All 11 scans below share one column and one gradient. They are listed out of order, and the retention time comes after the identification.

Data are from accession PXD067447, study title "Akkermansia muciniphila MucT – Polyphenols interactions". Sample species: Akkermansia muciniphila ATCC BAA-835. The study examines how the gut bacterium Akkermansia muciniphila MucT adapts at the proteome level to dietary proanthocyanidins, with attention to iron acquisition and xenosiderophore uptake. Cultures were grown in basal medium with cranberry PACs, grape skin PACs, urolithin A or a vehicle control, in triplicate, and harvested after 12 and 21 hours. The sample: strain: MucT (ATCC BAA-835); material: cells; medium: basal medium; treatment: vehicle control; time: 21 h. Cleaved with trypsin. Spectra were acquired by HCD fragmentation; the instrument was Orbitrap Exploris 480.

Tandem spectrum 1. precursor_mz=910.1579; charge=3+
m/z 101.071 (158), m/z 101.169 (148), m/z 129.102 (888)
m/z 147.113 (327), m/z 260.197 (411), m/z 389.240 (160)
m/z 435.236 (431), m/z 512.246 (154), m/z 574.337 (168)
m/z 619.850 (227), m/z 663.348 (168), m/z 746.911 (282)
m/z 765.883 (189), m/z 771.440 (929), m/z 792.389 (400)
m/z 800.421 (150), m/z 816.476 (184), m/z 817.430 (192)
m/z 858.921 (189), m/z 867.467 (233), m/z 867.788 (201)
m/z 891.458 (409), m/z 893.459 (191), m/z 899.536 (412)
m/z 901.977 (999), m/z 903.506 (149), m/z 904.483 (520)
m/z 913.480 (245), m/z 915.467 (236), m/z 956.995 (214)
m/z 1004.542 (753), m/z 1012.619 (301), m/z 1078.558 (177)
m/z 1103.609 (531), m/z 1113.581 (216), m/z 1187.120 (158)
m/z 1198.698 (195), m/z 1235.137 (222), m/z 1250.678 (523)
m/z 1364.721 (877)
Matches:
1) KNLFANKSPEGSEQWLKPWVELK (99%)
Explained peaks:
* 147.113 = y1
* 260.197 = y2
* 389.240 = y3
* 771.440 = y6
* 899.536 = y7
* 1012.619 = y8
* 1198.698 = y9
* 913.480 = y15^2
* 956.995 = y16^2
* 1113.581 = y19^2
* 1187.120 = y20^2
* 574.337 = b5
* 816.476 = b7
* 903.506 = b8
* 765.883 = b14^2
* 858.921 = b15^2
* 915.467 = b16^2
* 1235.137 = b21^2
* 129.102 = y1-H2O
* 904.483 = p-NH3^3
* 101.071 = Q immonium
Looks chimeric with: EAQKNFVLVELDYPR, charge 2, m/z 910.98; its peaks: y3 435.236, y5 663.348, y6 792.389, y7 891.458, y8 1004.542, y9 1103.609, y10 1250.678, y11 1364.721
Retention time: 33.6 min

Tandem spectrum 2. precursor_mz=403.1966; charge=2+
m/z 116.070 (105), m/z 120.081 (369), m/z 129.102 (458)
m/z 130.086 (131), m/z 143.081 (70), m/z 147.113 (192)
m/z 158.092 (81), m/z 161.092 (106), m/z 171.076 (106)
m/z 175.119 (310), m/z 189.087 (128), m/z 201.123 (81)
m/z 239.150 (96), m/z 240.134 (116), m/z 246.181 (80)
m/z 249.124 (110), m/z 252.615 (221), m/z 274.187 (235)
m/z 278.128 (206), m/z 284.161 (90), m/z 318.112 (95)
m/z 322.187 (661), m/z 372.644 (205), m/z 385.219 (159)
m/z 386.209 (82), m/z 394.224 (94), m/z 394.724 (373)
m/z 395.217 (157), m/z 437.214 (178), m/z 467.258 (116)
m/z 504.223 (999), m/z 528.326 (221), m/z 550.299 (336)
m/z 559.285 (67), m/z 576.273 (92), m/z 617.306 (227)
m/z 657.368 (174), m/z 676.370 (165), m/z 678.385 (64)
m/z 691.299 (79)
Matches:
1) STLPECR (99%)
Explained peaks:
* 175.119 = y1
* 278.128 = y2
* 504.223 = y4
* 252.615 = y4^2
* 617.306 = y5
* 189.087 = b2
* 158.092 = y1-NH3
* 171.076 = b2-H2O
* 284.161 = b3-H2O
* 161.092 = a2
Retention time: 12.7 min

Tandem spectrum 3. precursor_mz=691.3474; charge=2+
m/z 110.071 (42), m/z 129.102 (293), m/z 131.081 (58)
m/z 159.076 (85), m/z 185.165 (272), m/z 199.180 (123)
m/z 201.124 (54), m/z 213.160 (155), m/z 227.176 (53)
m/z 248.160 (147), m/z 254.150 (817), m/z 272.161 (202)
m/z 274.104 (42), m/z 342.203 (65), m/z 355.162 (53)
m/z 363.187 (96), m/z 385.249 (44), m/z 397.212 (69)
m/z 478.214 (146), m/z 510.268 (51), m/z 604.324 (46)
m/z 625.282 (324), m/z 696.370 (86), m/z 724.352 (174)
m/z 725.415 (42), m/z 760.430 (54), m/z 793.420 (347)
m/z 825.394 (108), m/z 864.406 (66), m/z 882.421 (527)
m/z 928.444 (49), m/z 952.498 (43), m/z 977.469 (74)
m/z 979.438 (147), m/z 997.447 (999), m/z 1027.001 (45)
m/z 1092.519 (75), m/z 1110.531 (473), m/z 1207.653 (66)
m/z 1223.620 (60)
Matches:
1) GTLLDGTVFDDTK (99%)
Explained peaks:
* 248.160 = y2
* 363.187 = y3
* 478.214 = y4
* 625.282 = y5
* 724.352 = y6
* 825.394 = y7
* 882.421 = y8
* 997.447 = y9
* 1110.531 = y10
* 1223.620 = y11
* 159.076 = b2
* 272.161 = b3
* 385.249 = b4
* 129.102 = y1-H2O
* 864.406 = y8-H2O
* 979.438 = y9-H2O
* 1092.519 = y10-H2O
* 254.150 = b3-H2O
* 131.081 = a2
* 199.180 = internal LL-CO
* 201.124 = internal TV
* 227.176 = internal LL
* 274.104 = internal DGT
* 342.203 = internal LLD
Retention time: 33.3 min

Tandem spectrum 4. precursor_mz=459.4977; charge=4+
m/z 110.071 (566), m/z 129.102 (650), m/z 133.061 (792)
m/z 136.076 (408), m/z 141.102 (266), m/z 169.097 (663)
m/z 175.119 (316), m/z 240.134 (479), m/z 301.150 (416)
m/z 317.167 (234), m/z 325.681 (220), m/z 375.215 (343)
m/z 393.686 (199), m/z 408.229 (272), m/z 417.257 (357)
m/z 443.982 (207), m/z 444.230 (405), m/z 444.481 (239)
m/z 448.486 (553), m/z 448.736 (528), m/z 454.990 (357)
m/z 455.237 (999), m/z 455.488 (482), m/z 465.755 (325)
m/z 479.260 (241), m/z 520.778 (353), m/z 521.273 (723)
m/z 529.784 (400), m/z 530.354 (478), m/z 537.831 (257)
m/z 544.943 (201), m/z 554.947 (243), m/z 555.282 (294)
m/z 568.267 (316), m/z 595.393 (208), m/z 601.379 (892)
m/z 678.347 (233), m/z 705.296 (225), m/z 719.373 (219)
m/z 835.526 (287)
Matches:
1) KKEEYVQDDVALNRK (99%)
Explained peaks:
* 417.257 = y3
* 601.379 = y5
* 465.755 = y8^2
* 529.784 = y9^2
* 129.102 = b2^2
* 678.347 = b5
* 568.267 = b9^2
* 520.778 = y9-H2O^2
* 521.273 = y9-NH3^2
* 444.230 = b7-H2O^2
* 455.237 = p-NH3^4
* 136.076 = Y immonium
* 455.488 = p-NH3^4 isotope
Retention time: 11.5 min

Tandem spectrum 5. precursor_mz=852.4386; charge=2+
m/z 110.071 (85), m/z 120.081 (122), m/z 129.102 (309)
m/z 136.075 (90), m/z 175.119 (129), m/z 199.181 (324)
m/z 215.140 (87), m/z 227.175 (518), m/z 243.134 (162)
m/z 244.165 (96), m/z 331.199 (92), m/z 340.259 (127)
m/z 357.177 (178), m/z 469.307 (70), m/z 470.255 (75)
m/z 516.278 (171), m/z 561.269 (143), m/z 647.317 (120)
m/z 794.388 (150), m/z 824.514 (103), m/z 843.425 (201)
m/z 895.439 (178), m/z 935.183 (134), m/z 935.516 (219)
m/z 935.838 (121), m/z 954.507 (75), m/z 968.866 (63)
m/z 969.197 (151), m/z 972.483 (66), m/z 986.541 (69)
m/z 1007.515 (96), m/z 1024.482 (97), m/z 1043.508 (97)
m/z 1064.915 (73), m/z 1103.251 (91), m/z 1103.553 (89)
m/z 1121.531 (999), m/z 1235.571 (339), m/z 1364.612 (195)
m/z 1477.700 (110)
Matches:
1) LLLENPETFMGQSPK (99%)
Explained peaks:
* 244.165 = y2
* 331.199 = y3
* 516.278 = y5
* 647.317 = y6
* 794.388 = y7
* 895.439 = y8
* 1024.482 = y9
* 1121.531 = y10
* 561.269 = y10^2
* 1235.571 = y11
* 1364.612 = y12
* 1477.700 = y13
* 227.175 = b2
* 340.259 = b3
* 469.307 = b4
* 129.102 = y1-H2O
* 199.181 = a2
* 843.425 = p-H2O^2
* 215.140 = internal LE-CO
* 243.134 = internal LE
* 357.177 = internal LEN
* 120.081 = F immonium
Retention time: 35.6 min

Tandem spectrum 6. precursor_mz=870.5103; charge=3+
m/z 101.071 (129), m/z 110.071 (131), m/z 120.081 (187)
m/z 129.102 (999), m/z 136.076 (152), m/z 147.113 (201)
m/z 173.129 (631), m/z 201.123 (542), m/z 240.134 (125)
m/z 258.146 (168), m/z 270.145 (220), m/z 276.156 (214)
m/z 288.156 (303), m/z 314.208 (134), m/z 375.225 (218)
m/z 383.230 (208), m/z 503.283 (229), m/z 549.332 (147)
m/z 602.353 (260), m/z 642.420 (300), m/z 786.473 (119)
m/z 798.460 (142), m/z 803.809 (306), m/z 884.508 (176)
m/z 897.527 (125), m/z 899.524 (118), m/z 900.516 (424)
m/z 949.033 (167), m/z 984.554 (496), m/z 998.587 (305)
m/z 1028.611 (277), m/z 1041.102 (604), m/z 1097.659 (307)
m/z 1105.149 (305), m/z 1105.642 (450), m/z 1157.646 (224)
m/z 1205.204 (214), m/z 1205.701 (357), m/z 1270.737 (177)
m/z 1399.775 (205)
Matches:
1) TVSLKIAEGVVIELEKNAIVQVEK (99%)
Explained peaks:
* 147.113 = y1
* 276.156 = y2
* 375.225 = y3
* 503.283 = y4
* 602.353 = y5
* 786.473 = y7
* 900.516 = y8
* 1028.611 = y9
* 1157.646 = y10
* 1270.737 = y11
* 1399.775 = y12
* 884.508 = y16^2
* 949.033 = y17^2
* 984.554 = y18^2
* 1041.102 = y19^2
* 1105.149 = y20^2
* 1205.204 = y22^2
* 803.809 = y22^3
* 201.123 = b2
* 288.156 = b3
* 642.420 = b6
* 899.524 = b9
* 998.587 = b10
* 1097.659 = b11
* 549.332 = b11^2
* 129.102 = y1-H2O
* 258.146 = y2-H2O
* 270.145 = b3-H2O
* 383.230 = b4-H2O
* 173.129 = a2
* 101.071 = Q immonium
* 1105.642 = y20^2 isotope
* 1205.701 = y22^2 isotope
Retention time: 50.7 min

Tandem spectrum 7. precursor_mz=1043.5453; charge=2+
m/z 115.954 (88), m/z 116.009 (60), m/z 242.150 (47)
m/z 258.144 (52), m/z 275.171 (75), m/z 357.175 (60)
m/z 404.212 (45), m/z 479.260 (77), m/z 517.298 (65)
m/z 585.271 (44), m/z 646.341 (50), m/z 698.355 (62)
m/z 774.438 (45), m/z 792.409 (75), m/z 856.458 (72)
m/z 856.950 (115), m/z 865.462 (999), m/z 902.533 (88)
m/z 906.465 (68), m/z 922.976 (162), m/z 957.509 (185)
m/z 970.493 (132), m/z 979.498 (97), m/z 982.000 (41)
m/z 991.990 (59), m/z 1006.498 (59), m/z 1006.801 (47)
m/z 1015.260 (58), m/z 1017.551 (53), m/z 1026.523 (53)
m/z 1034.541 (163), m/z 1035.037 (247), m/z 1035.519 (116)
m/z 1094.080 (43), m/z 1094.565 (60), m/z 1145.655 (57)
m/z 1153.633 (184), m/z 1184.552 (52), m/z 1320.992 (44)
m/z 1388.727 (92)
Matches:
1) LQDPMLNEKDKKELEQK (99%)
Explained peaks:
* 275.171 = y2
* 404.212 = y3
* 517.298 = y4
* 646.341 = y5
* 774.438 = y6
* 902.533 = y7
* 1017.551 = y8
* 1145.655 = y9
* 865.462 = y14^2
* 922.976 = y15^2
* 242.150 = b2
* 357.175 = b3
* 585.271 = b5
* 698.355 = b6
* 1184.552 = b10
* 906.465 = b15^2
* 970.493 = b16^2
* 258.144 = y2-NH3
* 856.458 = y14-H2O^2
* 856.950 = y14-NH3^2
* 1034.541 = p-H2O^2
* 1035.037 = p-NH3^2
Retention time: 15.8 min

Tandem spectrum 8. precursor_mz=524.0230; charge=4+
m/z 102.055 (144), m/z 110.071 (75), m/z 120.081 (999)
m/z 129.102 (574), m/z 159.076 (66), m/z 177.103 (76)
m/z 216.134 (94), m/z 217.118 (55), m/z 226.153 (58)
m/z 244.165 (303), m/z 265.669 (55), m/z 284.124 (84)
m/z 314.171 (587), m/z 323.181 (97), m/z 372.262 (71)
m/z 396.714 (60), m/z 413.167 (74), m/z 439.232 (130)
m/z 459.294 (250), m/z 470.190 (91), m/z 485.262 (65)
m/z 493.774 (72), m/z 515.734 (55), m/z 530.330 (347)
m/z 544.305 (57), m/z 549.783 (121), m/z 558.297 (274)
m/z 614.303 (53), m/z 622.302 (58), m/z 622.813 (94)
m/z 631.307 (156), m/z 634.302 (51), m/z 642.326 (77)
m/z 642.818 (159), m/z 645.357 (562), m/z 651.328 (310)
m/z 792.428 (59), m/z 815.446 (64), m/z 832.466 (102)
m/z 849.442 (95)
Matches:
1) KTFKVNNPGEEGFDASKPK (99%)
Explained peaks:
* 244.165 = y2
* 372.262 = y3
* 459.294 = y4
* 530.330 = y5
* 265.669 = y5^2
* 645.357 = y6
* 323.181 = y6^2
* 792.428 = y7
* 396.714 = y7^2
* 849.442 = y8
* 631.307 = y12^2
* 832.466 = b7
* 493.774 = b9^2
* 558.297 = b10^2
* 622.813 = b11^2
* 651.328 = b12^2
* 129.102 = y1-H2O
* 226.153 = y2-H2O
* 622.302 = y12-H2O^2
* 815.446 = b7-NH3
* 485.262 = b9-NH3^2
* 549.783 = b10-NH3^2
* 614.303 = b11-NH3^2
* 642.326 = b12-H2O^2
* 642.818 = b12-NH3^2
* 159.076 = internal AS
* 216.134 = internal SK
* 284.124 = internal PGE
* 413.167 = internal PGEE
* 470.190 = internal PGEEG
* 102.055 = E immonium
* 120.081 = F immonium
Retention time: 14.2 min

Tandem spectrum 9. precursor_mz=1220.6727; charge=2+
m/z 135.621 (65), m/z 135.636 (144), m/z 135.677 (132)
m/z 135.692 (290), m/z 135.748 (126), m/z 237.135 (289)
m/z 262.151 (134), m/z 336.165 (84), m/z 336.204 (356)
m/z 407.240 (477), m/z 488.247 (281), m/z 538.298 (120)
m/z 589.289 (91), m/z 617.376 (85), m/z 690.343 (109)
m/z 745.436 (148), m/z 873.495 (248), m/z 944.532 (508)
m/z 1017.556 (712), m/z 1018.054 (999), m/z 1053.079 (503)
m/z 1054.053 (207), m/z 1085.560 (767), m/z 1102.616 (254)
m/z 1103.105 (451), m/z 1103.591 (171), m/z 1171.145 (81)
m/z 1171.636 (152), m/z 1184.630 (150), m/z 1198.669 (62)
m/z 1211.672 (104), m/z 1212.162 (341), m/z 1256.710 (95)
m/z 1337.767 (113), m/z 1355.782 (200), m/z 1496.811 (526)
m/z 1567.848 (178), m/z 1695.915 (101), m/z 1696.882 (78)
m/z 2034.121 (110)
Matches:
1) VHVAPLQQAPSKVPANLTTPESR (99%)
Explained peaks:
* 262.151 = y2
* 488.247 = y4
* 589.289 = y5
* 690.343 = y6
* 1085.560 = y10
* 1184.630 = y11
* 1496.811 = y14
* 1567.848 = y15
* 1695.915 = y16
* 2034.121 = y19
* 1017.556 = y19^2
* 1053.079 = y20^2
* 1102.616 = y21^2
* 1171.145 = y22^2
* 237.135 = b2
* 336.204 = b3
* 407.240 = b4
* 617.376 = b6
* 745.436 = b7
* 873.495 = b8
* 944.532 = b9
* 1256.710 = b12
* 1355.782 = b13
* 1337.767 = b13-H2O
* 1211.672 = p-H2O^2
* 1212.162 = p-NH3^2
* 538.298 = internal PLQQA
* 1018.054 = y19^2 isotope
Retention time: 21.9 min

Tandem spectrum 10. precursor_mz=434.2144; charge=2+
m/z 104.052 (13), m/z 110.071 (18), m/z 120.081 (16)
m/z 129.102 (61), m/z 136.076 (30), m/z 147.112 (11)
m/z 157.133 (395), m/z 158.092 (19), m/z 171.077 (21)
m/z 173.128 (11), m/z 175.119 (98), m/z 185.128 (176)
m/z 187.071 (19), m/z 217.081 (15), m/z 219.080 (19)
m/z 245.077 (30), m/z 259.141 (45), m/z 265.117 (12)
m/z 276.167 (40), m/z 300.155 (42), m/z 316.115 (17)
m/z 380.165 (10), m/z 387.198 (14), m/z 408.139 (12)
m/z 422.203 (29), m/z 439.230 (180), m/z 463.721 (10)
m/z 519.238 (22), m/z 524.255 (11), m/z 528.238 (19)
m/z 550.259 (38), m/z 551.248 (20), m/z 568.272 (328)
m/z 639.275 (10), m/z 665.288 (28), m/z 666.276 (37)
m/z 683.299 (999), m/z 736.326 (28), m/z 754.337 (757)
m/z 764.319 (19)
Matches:
1) LADEYTR (99%)
Explained peaks:
* 175.119 = y1
* 276.167 = y2
* 439.230 = y3
* 568.272 = y4
* 683.299 = y5
* 754.337 = y6
* 185.128 = b2
* 300.155 = b3
* 158.092 = y1-NH3
* 259.141 = y2-NH3
* 422.203 = y3-NH3
* 550.259 = y4-H2O
* 551.248 = y4-NH3
* 665.288 = y5-H2O
* 666.276 = y5-NH3
* 736.326 = y6-H2O
* 157.133 = a2
* 187.071 = internal AD
* 217.081 = internal DE-CO
* 245.077 = internal DE
* 265.117 = internal YT
* 316.115 = internal ADE
* 408.139 = internal DEY
* 136.076 = Y immonium
Retention time: 11.5 min

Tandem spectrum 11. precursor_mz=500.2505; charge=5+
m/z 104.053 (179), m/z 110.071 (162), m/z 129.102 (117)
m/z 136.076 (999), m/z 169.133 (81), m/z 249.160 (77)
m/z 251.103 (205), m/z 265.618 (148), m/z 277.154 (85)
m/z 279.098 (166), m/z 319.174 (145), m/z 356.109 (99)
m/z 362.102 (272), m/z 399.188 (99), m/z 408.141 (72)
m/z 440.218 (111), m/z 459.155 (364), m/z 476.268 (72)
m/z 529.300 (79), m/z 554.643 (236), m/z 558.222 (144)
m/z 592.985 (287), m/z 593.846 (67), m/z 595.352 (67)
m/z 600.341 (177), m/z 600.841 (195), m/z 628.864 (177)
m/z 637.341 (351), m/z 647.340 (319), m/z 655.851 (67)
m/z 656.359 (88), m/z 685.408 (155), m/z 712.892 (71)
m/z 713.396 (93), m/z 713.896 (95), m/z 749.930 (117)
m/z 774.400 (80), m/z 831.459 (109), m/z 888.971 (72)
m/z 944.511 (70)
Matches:
1) MDDPVYDYELAKLAVHPHAQGK (99%)
Explained peaks:
* 637.341 = y6
* 319.174 = y6^2
* 774.400 = y7
* 944.511 = y9
* 529.300 = y10^2
* 628.864 = y12^2
* 685.408 = y13^2
* 749.930 = y14^2
* 831.459 = y15^2
* 554.643 = y15^3
* 888.971 = y16^2
* 592.985 = y16^3
* 647.340 = y17^3
* 362.102 = b3
* 459.155 = b4
* 558.222 = b5
* 129.102 = y1-H2O
* 251.103 = internal YD-CO
* 279.098 = internal YD
* 408.141 = internal DYE
* 104.053 = M immonium
* 110.071 = H immonium
* 136.076 = Y immonium
Retention time: 29.5 min